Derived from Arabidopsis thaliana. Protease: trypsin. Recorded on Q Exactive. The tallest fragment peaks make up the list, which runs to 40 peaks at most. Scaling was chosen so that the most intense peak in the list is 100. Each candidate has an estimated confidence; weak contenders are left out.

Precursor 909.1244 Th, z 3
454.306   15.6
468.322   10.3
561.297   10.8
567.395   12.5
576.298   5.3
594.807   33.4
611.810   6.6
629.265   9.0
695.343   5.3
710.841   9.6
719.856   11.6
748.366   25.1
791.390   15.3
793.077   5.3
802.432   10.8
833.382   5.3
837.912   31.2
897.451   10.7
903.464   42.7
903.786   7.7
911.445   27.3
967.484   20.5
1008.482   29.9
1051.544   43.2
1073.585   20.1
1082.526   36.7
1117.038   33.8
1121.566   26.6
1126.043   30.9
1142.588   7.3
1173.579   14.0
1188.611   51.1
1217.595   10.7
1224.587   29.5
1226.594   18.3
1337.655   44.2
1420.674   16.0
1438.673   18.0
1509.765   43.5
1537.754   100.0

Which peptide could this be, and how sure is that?
1. YADRLEPYITDTVHFINDSISQK - 99%

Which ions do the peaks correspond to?
1537.754 -> b13+ | 1188.611 -> y10+ | 1337.655 -> b11+ | 1509.765 -> a13+ | 1051.544 -> y9+ | 1082.526 -> b18++ | 1117.038 -> b19-H2O++ | 594.807 -> y10++ | 837.912 -> b14++ | 1126.043 -> b19++ | 1008.482 -> b8+ | 911.445 -> b15++ | 1121.566 -> b9+ | 748.366 -> b6+ | 1438.673 -> b12+ | 1420.674 -> b12-H2O+ | 791.390 -> y7+ | 1173.579 -> b20-H2O++ | 719.856 -> b12++ | 1217.595 -> b21-NH3++ | 710.841 -> b12-H2O++ | 611.810 -> b10++